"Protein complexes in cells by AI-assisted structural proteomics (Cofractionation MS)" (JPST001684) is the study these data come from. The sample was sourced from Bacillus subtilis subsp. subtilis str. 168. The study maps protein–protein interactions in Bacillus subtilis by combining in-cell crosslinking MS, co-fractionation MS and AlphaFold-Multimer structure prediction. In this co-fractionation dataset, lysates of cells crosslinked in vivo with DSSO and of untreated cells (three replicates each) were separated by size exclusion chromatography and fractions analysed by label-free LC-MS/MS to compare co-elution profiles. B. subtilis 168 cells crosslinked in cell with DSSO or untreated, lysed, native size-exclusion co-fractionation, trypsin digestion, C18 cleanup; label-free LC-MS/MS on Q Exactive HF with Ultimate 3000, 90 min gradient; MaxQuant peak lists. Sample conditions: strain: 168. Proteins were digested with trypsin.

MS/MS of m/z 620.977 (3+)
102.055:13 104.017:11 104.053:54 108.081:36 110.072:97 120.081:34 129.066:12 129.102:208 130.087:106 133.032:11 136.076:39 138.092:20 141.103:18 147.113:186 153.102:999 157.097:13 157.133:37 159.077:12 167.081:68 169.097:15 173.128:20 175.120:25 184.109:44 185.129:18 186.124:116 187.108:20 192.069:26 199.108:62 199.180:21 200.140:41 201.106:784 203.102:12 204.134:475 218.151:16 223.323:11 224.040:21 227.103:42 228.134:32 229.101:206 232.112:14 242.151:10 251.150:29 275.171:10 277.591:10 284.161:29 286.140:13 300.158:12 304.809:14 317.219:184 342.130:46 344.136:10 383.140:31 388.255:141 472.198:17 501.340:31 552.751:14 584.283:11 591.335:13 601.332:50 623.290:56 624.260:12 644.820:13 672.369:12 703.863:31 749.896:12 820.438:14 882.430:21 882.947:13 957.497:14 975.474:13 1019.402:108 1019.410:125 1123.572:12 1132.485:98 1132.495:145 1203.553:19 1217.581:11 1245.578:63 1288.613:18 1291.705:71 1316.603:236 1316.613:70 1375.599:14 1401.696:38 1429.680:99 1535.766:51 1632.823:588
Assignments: 102.055 immonium E; 104.053 immonium M; 129.102 y1-H2O; 130.087 y1-NH3; 136.076 immonium Y; 147.113 y1; 157.133 int IA-CO; 185.129 int IA; 186.124 y2-H2O; 187.108 y2-NH3; 199.108 int PE-CO; 201.106 a2; 204.134 y2; 227.103 int PE; 229.101 b2; 242.151 int AIG; 317.219 y3; 342.130 int PED; 388.255 y4; 501.340 y5; 624.260 b11^2; 703.863 y13^2; 882.430 y16^2; 1132.485 b10; 1291.705 y12; 1535.766 y14; 1632.823 y15
Best match: PMPEDGYRGEDIIAIGK - high, 99%
PTMs: none
Chemical formula: C81H129N21O27S
Matched intensity: 55%
Backbone bonds with an ion: 12 of 16
Source protein: Arginine--tRNA ligase (argS, P46906)
Taxon: Bacillus subtilis
Observed mass: 1859.909 Da